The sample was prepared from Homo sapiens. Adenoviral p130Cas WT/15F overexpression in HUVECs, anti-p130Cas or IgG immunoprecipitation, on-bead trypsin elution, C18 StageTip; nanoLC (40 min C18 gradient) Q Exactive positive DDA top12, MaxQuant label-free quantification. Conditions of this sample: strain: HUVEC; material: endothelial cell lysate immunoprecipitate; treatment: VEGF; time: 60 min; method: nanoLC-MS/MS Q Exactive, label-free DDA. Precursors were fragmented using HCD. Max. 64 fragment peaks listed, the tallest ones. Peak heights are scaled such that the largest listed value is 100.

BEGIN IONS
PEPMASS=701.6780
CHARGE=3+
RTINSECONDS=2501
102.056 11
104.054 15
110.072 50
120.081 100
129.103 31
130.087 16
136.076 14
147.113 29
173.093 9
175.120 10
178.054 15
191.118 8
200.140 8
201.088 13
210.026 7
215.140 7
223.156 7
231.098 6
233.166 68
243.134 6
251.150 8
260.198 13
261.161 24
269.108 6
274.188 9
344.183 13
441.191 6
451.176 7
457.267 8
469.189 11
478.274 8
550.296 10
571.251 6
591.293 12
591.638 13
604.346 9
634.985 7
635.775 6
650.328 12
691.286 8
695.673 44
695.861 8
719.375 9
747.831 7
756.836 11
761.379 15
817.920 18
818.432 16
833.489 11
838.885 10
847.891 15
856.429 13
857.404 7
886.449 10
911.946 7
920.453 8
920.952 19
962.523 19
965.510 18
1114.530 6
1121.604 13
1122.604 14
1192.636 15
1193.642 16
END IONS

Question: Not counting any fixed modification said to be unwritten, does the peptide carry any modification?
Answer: None to report.

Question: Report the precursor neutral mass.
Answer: 2102.012 Da, where the mass equals 3 times (m/z − 1.00728).

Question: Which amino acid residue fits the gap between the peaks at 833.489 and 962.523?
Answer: The distance between the peaks is 129.034, which fits the residue mass of glutamate (E), 129.043.

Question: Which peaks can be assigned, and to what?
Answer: a1 (102.056), immonium M (104.054), immonium H (110.072), immonium F (120.081), y1-H2O (129.103), y1-NH3 (130.087), y1 (147.113), a2 (173.093), b2 (201.088), EI-CO internal (215.140), HI-CO internal (223.156), EI internal (243.134), HI internal (251.150), y2 (260.198), MH internal (269.108), a4 (441.191), b4-H2O (451.176), b4 (469.189), y4 (478.274), y9++ (550.296), b10++ (571.251), y16+++ (634.985), b11++ (635.775), b12-H2O++ (691.286), p-H2O+++ (695.673), y12++ (695.861), b13-H2O++ (747.831), b13++ (756.836), y13++ (761.379), y14++ (817.920), y7 (833.489), b15-H2O++ (847.891), y15++ (886.449), y8 (962.523)

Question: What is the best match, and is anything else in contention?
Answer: EAMHIMGFSHEEILSMLK [near certain]